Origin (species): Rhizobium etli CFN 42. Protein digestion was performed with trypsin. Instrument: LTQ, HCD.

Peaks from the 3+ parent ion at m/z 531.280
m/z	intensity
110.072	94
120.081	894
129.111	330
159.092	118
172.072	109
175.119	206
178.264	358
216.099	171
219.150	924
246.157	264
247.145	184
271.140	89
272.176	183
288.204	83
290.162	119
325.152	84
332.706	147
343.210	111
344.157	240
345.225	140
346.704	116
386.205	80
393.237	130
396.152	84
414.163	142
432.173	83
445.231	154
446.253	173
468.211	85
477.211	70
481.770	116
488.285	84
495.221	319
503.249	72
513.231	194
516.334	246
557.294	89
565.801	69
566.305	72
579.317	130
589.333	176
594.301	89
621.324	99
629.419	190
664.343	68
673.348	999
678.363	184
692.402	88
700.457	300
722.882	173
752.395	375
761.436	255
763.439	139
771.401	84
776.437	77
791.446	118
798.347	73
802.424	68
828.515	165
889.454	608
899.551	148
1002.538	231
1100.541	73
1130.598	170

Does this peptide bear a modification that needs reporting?
No, there is none to report.

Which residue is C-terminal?
Residue: arginine (R).

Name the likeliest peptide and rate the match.
FVSQQIHYTLEAR [99%]

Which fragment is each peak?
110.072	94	imm. H
120.081	894	imm. F
129.111	330	none
159.092	118	none
172.072	109	none
175.119	206	y1
178.264	358	none
216.099	171	int. SQ
219.150	924	a2
246.157	264	y2
247.145	184	b2
271.140	89	none
272.176	183	none
288.204	83	none
290.162	119	none
325.152	84	none
332.706	147	none
343.210	111	none
344.157	240	int. SQQ
345.225	140	none
346.704	116	none
386.205	80	none
393.237	130	none
396.152	84	none
414.163	142	none
432.173	83	none
445.231	154	y7++
446.253	173	none
468.211	85	none
477.211	70	none
481.770	116	none
488.285	84	y4
495.221	319	none
503.249	72	none
513.231	194	none
516.334	246	none
557.294	89	y9-NH3++
565.801	69	y9++
566.305	72	y9++ isotope
579.317	130	none
589.333	176	y5
594.301	89	none
621.324	99	y10-NH3++
629.419	190	none
664.343	68	y11-H2O++
673.348	999	y11++
678.363	184	none
692.402	88	none
700.457	300	none
722.882	173	y12++
752.395	375	y6
761.436	255	none
763.439	139	none
771.401	84	none
776.437	77	none
791.446	118	none
798.347	73	none
802.424	68	none
828.515	165	none
889.454	608	y7
899.551	148	none
1002.538	231	y8
1100.541	73	none
1130.598	170	y9

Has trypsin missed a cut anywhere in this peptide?
None were missed.

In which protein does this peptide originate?
Oxidoreductase protein (mocA, Q2K6N8), residues 180 to 192.